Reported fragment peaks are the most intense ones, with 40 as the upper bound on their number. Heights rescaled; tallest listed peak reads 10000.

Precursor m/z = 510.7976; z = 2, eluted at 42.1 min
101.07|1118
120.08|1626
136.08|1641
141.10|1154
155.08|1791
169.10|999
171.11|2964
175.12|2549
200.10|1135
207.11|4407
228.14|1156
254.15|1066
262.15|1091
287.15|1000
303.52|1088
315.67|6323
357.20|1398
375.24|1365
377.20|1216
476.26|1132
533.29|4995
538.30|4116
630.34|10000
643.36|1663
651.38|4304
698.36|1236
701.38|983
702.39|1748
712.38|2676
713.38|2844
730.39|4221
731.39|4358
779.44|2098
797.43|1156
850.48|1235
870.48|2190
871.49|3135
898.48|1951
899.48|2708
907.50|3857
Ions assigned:
y1: 175.12
y3: 375.24
y4: 538.30
y5: 651.38
y6: 779.44
y7: 850.48
y8: 907.50
b2: 171.11
imm Q: 101.07
imm Y: 136.08
Call: LGAQLYTVR
Posterior probability: 0.99
Mods: none
Precursor mass error: +4.2 ppm
Intensity explained: 26%
Bonds covered: 7 of 8
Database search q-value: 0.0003
Protein: Sugar phosphate isomerase/epimerase (KB449_09750, A0ABT6TEY1)
Residues: 3-11
Observed mass: 1019.581 Da
Probably co-isolated: FRPIESPAPGVMAR (3+, m/z 509.94): y3 377.20, y4 476.26, y5 533.29, y6 630.34, b5 643.36, y7 701.38, b6 730.39, b8 898.48

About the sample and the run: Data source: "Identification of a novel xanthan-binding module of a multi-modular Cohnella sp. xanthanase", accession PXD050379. Source species: Cohnella sp. The sample: strain: 56 VKM B-36720; genome: JAZDQE000000000; material: culture supernatant (secretome); extract: in-gel tryptic digest. The digest was prepared with trypsin. The measurements used Q Exactive HF as the mass spectrometer and HCD for fragmentation.